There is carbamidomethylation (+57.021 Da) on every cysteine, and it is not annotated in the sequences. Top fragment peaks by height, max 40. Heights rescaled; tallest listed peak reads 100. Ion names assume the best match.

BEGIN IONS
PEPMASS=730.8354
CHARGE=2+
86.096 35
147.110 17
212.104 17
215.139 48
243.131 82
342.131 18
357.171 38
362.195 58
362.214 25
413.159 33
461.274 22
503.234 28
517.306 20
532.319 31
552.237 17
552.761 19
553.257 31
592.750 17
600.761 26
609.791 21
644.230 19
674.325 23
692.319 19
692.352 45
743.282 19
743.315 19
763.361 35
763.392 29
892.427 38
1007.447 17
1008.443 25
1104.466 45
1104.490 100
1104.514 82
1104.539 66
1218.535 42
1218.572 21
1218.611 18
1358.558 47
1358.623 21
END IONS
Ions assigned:
- Imm-L/I, 86.096
- y1, 147.110
- int(NP), 212.104
- a2, 215.139
- b2, 243.131
- int(PDE), 342.131
- b3, 357.171
- y4, 461.274
- y5, 532.319
- b5-NH3, 552.237
- y10²⁺, 552.761
- y11-H2O²⁺, 600.761
- y6-H2O, 674.325
- y6, 692.352
- y8, 892.427
- y9, 1007.447
- y10, 1104.490
- y11, 1218.535
Interpretation: LENPDEACAVSQK, high
Molecular formula: C59H97N17O24S
Explained intensity: 48%
Cleavages seen: 8 of 12
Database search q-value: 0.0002
Species: Homo sapiens

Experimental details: The sample originates from Homo sapiens. The peptides come from proteins digested with trypsin. Instrument for these spectra: TripleTOF 5600.